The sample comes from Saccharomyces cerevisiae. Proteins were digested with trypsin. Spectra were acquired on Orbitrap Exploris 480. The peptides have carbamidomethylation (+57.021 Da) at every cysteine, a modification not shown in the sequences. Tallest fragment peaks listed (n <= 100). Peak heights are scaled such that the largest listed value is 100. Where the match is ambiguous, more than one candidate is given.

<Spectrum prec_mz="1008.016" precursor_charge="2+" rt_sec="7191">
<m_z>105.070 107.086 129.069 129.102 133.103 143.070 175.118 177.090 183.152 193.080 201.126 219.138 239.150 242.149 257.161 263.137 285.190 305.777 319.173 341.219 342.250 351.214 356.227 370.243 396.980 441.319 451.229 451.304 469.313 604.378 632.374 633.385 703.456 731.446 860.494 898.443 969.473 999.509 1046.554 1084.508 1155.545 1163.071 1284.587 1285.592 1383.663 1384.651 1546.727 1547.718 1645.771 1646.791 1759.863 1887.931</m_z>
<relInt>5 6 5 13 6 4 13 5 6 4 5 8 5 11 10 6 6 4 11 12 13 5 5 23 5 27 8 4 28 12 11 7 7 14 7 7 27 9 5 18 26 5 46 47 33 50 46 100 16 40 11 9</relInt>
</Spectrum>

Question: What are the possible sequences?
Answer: KGALVYVEADAANYVFER (confidence 99%)

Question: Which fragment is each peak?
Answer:
175.118 y1
451.229 y3
898.443 y7
969.473 y8
1084.508 y9
1155.545 y10
1284.587 y11
1383.663 y12
1546.727 y13
1645.771 y14
257.161 b3
370.243 b4
469.313 b5
632.374 b6
731.446 b7
860.494 b8
1046.554 b10
239.150 b3-H2O
451.304 b5-H2O
342.250 a4
441.319 a5
604.378 a6
703.456 a7
999.509 precursor-NH3++
242.149 int GAL
263.137 int VY
341.219 int GALV
1285.592 y11 13C

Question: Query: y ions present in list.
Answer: y1, y3, y7, y8, y9, y10, y11, y12, y13 and y14.

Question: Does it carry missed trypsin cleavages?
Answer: Total missed: 1 (after K1).

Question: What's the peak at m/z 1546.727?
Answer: m/z 1546.727 is due to y13, that is, the last 13 residues (YVEADAANYVFER), charge 1+.

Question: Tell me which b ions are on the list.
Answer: b3, b4, b5, b6, b7, b8 and b10.